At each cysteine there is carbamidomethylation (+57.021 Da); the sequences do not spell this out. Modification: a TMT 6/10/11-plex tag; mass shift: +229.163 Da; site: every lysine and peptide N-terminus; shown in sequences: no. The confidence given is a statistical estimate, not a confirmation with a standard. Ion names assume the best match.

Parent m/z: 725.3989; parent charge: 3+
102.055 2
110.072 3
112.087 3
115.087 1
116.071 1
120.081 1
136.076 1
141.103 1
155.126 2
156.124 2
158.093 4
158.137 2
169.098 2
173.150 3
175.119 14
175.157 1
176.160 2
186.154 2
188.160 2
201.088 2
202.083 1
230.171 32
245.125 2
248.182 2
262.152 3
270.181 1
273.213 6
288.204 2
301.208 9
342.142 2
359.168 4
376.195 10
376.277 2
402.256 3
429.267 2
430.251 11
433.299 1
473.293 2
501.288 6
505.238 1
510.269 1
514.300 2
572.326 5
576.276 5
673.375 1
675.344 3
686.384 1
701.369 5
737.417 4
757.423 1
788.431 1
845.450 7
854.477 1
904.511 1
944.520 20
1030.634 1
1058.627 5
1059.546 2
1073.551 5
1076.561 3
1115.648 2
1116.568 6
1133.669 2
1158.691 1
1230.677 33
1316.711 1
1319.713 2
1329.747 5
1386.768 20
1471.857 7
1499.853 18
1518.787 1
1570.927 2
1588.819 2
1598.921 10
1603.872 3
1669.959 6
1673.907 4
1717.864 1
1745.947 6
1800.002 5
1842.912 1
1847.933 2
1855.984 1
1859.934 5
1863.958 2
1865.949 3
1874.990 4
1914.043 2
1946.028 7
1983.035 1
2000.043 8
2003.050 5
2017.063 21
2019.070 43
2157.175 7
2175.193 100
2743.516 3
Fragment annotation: {"102.06": "E immonium", "112.09": "R-17 immonium", "158.09": "y(1)-17", "175.12": "y(1)", "201.09": "int. EA", "202.08": "int. NS", "230.17": "whole tag", "245.13": "y(2)-17", "262.15": "y(2)", "270.18": "int. VGL", "273.21": "a(1)", "301.21": "b(1)", "359.17": "y(3)-17", "376.20": "y(3)", "402.26": "a(2)", "430.25": "b(2)", "473.29": "a(3)", "501.29": "b(3)", "505.24": "y(4)", "572.33": "b(4)", "576.28": "y(5)", "673.38": "a(5)", "675.34": "y(6)", "701.37": "b(5)", "737.42": "y(12)^2", "788.43": "y(7)", "845.45": "y(8)", "944.52": "y(9)", "1030.63": "a(6)", "1058.63": "b(6)", "1059.55": "y(10)", "1115.65": "b(7)", "1116.57": "y(11)", "1230.68": "b(8)", "1329.75": "b(9)", "1386.77": "b(10)", "1471.86": "a(11)", "1499.85": "b(11)", "1570.93": "a(12)", "1598.92": "b(12)", "1669.96": "b(13)", "1673.91": "y(14)", "1855.98": "y(16)-18", "1983.04": "b(16)-17"}
Top hit: AEAAEKGDVGLVAENSR, 0.99
Precursor error: +0.2 ppm
Bonds covered: 16 of 16
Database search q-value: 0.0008
Protein's organism: Homo sapiens
Measured neutral mass: 2173.175 Da
Residues whose order the peaks leave open: none

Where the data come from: The sample was prepared from Homo sapiens. The sample: strain: iPSC line with NKX2-1 GFP and SFTPC tdTomato reporters; material: iPSC-derived alveolar epithelial type 2 cells; genotype: doxycycline-inducible KRAS G12D in AAVS1; extract: whole proteome; tmt mix: doxycycline vs vehicle. The digestion used trypsin. The spectra were recorded on Q Exactive HF-X. The software merged each recognised isotope cluster into one peak at charge 1.